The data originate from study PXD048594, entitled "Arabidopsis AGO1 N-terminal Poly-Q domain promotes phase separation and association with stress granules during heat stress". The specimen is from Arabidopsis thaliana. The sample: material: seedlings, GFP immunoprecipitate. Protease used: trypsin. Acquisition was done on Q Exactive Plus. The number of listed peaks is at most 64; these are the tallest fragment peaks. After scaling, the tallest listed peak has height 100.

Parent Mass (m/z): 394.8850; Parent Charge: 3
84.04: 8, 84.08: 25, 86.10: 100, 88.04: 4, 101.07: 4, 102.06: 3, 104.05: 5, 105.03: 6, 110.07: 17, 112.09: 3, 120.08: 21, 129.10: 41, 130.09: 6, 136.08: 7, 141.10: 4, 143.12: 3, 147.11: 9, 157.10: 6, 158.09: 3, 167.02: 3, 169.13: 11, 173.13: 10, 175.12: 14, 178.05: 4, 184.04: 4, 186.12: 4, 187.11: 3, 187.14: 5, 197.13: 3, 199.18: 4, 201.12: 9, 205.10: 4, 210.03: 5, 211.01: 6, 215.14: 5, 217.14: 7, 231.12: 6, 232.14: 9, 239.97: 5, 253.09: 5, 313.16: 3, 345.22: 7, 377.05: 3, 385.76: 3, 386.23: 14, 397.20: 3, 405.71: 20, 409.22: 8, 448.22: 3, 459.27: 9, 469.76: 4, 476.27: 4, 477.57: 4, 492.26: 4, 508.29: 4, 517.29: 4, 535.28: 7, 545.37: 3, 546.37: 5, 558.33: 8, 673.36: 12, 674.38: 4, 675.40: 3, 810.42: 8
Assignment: LMKHDVNLGR
Posterior probability: 0.99
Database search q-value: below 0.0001; Residues the ladder does not order: none
Peak annotations:
- 84.08: imm. K-NH3
- 86.10: imm. L/I
- 88.04: imm. D
- 104.05: imm. M
- 110.07: imm. H
- 112.09: imm. R-NH3
- 158.09: y1-NH3
- 175.12: y1
- 217.14: a2
- 232.14: y2
- 253.09: int HD
- 313.16: b5²⁺
- 345.22: y3
- 397.20: y7-NH3²⁺
- 405.71: y7²⁺
- 459.27: y4
- 469.76: y8²⁺
- 535.28: y9²⁺
- 558.33: y5
- 673.36: y6
- 810.42: y7